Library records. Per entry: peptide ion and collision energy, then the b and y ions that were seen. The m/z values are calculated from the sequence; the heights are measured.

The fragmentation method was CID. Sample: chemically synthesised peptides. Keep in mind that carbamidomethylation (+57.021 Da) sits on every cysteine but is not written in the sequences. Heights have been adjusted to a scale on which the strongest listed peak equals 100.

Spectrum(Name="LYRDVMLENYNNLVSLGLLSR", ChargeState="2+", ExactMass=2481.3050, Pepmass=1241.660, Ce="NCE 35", data=[(375.235,2,"y3"),(433.256,3,"b3"),(488.319,4,"y4"),(545.341,12,"y5"),(548.283,26,"b4"),(647.351,5,"b5"),(649.316,2,"b10++"),(658.425,8,"y6"),(674.883,1,"y12++"),(731.904,2,"y13++"),(745.457,27,"y7"),(763.359,2,"b12++"),(778.392,9,"b6"),(796.426,2,"y14++"),(819.901,2,"b13++"),(844.525,13,"y8"),(852.968,1,"y15++"),(891.476,19,"b7"),(912.951,2,"b15++"),(957.609,16,"y9"),(998.004,2,"b17++"),(1020.518,78,"b8"),(1054.546,12,"b18++"),(1071.652,18,"y10"),(1103.586,4,"y19++"),(1111.088,1,"b19++"),(1134.561,17,"b9"),(1154.604,2,"b20++"),(1185.118,9,"y20++"),(1185.695,25,"y11"),(1297.625,8,"b10"),(1348.758,24,"y12"),(1411.667,12,"b11"),(1462.801,100,"y13"),(1525.710,13,"b12"),(1591.844,34,"y14"),(1638.794,10,"b13"),(1704.928,24,"y15"),(1737.863,29,"b14"),(1824.895,8,"b15"),(1835.968,21,"y16"),(1935.037,46,"y17"),(1937.979,15,"b16"),(1995.000,4,"b17")])

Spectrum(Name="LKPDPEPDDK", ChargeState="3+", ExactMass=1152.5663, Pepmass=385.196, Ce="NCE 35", data=[(147.113,1,"y1"),(227.637,11,"b4++"),(237.613,28,"y4++"),(242.186,16,"b2"),(262.140,13,"y2"),(276.163,5,"b5++"),(340.684,100,"b6++"),(350.661,13,"y6++"),(377.167,2,"y3"),(446.724,10,"b8++"),(454.266,11,"b4"),(456.701,29,"y8++"),(474.219,78,"y4"),(520.748,5,"y9++"),(551.319,1,"b5"),(680.361,10,"b6"),(700.315,5,"y6")])

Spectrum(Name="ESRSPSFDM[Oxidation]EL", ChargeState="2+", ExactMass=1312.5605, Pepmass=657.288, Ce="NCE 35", data=[(261.145,8,"y2"),(279.138,3,"b5++"),(373.183,10,"b3"),(396.188,5,"b7++"),(408.180,17,"y3"),(453.701,3,"b8++"),(460.215,16,"b4"),(523.207,33,"y4"),(527.219,100,"b9++"),(549.250,5,"y9++"),(557.268,11,"b5"),(591.740,93,"b10++"),(592.766,15,"y10++"),(644.300,17,"b6"),(670.275,6,"y5"),(757.307,7,"y6"),(791.368,27,"b7"),(854.360,17,"y7"),(906.395,19,"b8"),(941.392,30,"y8"),(1053.431,23,"b9"),(1097.493,8,"y9"),(1184.525,3,"y10")])

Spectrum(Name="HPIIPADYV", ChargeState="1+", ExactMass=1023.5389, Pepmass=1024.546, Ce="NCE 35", data=[(348.203,3,"b3"),(396.177,2,"y3"),(461.287,31,"b4"),(558.340,2,"b5"),(564.266,100,"y5"),(629.377,3,"b6"),(677.350,33,"y6"),(744.404,16,"b7"),(790.435,16,"y7"),(887.487,50,"y8"),(907.467,20,"b8")])

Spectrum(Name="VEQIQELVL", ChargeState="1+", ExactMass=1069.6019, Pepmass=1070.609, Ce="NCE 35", data=[(470.261,2,"b4"),(598.320,2,"b5"),(727.362,5,"b6"),(840.446,33,"b7"),(939.515,100,"b8")])

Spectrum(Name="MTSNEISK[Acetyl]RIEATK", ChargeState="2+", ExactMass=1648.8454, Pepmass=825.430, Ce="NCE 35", data=[(233.095,1,"b2"),(248.160,8,"y2"),(319.198,37,"y3"),(320.127,4,"b3"),(434.170,4,"b4"),(444.269,3,"y7++"),(448.240,22,"y4"),(467.221,3,"b8++"),(487.785,3,"y8++"),(544.327,6,"y9++"),(545.271,14,"b9++"),(561.324,15,"y5"),(563.213,22,"b5"),(601.814,3,"b10++"),(608.848,10,"y10++"),(666.335,29,"b11++"),(676.297,7,"b6"),(701.853,8,"b12++"),(709.386,79,"y12++"),(717.425,40,"y6"),(752.377,12,"b13++"),(759.910,38,"y13++"),(763.329,10,"b7"),(887.531,23,"y7"),(933.435,3,"b8"),(974.563,100,"y8"),(1087.647,59,"y9"),(1089.536,29,"b9"),(1202.620,39,"b10"),(1216.690,11,"y10"),(1330.733,9,"y11"),(1331.662,96,"b11"),(1402.699,64,"b12"),(1417.765,11,"y12"),(1503.747,36,"b13"),(1518.812,2,"y13")])

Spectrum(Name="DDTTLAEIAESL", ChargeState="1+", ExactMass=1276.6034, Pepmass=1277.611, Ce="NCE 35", data=[(532.298,1,"y5"),(546.241,1,"b5"),(617.278,3,"b6"),(661.340,2,"y6"),(732.377,3,"y7"),(746.320,13,"b7"),(845.461,1,"y8"),(859.404,42,"b8"),(930.441,33,"b9"),(946.509,10,"y9"),(1047.557,2,"y10"),(1059.484,67,"b10"),(1146.516,100,"b11")])

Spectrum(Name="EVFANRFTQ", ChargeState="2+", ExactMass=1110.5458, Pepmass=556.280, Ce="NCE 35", data=[(229.118,16,"b2"),(248.124,24,"y2"),(276.150,7,"y4++"),(333.172,4,"y5++"),(359.188,5,"b6++"),(368.690,8,"y6++"),(376.187,8,"b3"),(395.193,15,"y3"),(442.225,100,"y7++"),(447.224,7,"b4"),(483.246,7,"b8++"),(491.759,11,"y8++"),(551.294,13,"y4"),(665.337,41,"y5"),(717.368,9,"b6"),(736.374,33,"y6"),(864.436,17,"b7"),(883.442,47,"y7"),(965.484,33,"b8")])

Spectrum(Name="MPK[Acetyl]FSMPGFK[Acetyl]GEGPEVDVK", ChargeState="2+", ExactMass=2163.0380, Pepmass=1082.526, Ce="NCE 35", data=[(361.208,3,"y3"),(399.206,9,"b3"),(460.277,4,"y4"),(546.274,8,"b4"),(633.307,8,"b5"),(686.372,4,"y6"),(700.856,2,"y13++"),(743.393,15,"y7"),(764.347,17,"b6"),(766.377,2,"y14++"),(872.436,3,"y8"),(918.421,1,"b8"),(929.457,22,"y9"),(968.480,5,"y17++"),(1017.006,12,"y18++"),(1065.490,6,"b9"),(1099.563,8,"y10"),(1235.595,10,"b10"),(1246.631,4,"y11"),(1292.617,2,"b11"),(1303.653,4,"y12"),(1400.706,100,"y13"),(1421.659,9,"b12"),(1478.681,4,"b13"),(1531.746,10,"y14"),(1618.778,15,"y15"),(1704.776,2,"b15"),(1765.847,8,"y16"),(1803.844,4,"b16"),(1918.871,7,"b17")])

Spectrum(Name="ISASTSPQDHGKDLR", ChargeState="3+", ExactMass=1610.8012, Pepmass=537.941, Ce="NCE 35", data=[(201.123,7,"b2"),(288.203,19,"y2"),(359.193,2,"b4"),(363.206,1,"y6++"),(576.791,14,"y10++"),(627.315,20,"y11++"),(644.325,7,"b7"),(662.810,28,"b13++"),(670.831,37,"y12++"),(706.350,100,"y13++"),(719.352,1,"b14++"),(725.405,2,"y6"),(749.866,33,"y14++")])

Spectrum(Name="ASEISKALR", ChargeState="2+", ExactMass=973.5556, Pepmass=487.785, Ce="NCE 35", data=[(159.076,4,"b2"),(175.119,11,"y1"),(288.203,28,"y2"),(344.187,19,"b7++"),(359.240,29,"y3"),(401.203,9,"b4"),(408.751,32,"y7++"),(452.267,44,"y8++"),(574.367,100,"y5"),(616.330,2,"b6"),(687.451,40,"y6"),(800.451,5,"b8"),(816.494,13,"y7")])